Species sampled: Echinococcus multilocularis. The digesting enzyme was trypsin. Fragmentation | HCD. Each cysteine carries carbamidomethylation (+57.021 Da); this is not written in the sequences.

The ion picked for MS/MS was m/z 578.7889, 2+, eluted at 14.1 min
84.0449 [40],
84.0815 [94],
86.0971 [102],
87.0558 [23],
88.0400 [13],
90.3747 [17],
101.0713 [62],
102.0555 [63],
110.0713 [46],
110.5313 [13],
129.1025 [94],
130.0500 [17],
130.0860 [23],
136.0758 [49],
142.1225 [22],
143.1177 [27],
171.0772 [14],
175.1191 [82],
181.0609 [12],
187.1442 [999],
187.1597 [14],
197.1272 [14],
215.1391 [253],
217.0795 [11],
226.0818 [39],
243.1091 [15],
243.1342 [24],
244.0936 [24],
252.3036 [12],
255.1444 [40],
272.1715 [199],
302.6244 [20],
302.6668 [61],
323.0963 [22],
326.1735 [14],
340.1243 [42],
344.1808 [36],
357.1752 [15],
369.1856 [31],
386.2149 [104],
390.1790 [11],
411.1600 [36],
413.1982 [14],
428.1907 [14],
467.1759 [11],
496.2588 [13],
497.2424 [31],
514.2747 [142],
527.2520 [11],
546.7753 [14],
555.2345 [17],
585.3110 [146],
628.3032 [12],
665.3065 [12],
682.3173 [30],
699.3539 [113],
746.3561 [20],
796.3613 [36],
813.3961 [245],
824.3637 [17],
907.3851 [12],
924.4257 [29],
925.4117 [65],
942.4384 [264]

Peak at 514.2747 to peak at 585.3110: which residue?
Between the peaks lies a gap of 71.0363, matching alanine (A), for which the residue mass is 71.0371.

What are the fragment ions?
imm. E-H2O (84.0449); imm. L/I (86.0971); imm. N (87.0558); imm. Q (101.0713); imm. E (102.0555); y1 (175.1191); a2 (187.1442); b2-H2O (197.1272); b2 (215.1391); EN-H2O internal (226.0818); QN internal (243.1091); LE internal (243.1342); EN internal (244.0936); y2-NH3 (255.1444); y2 (272.1715); b3-H2O (326.1735); b3 (344.1808); LEN internal (357.1752); y3-NH3 (369.1856); y3 (386.2149); NNAQ internal (428.1907); y4-NH3 (497.2424); y4 (514.2747); y5 (585.3110); y6 (699.3539); y7 (813.3961); y8-H2O (924.4257); y8-NH3 (925.4117); y8 (942.4384)

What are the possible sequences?
TLENNAQNPR
Est. probability: 99%
Not ruled out: none

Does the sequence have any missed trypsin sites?
No missed cleavages.

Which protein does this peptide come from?
Exocyst complex component 7 (EmuJ_000685800, A0A068Y494), residues 274 to 283.

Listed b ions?
b2 and b3.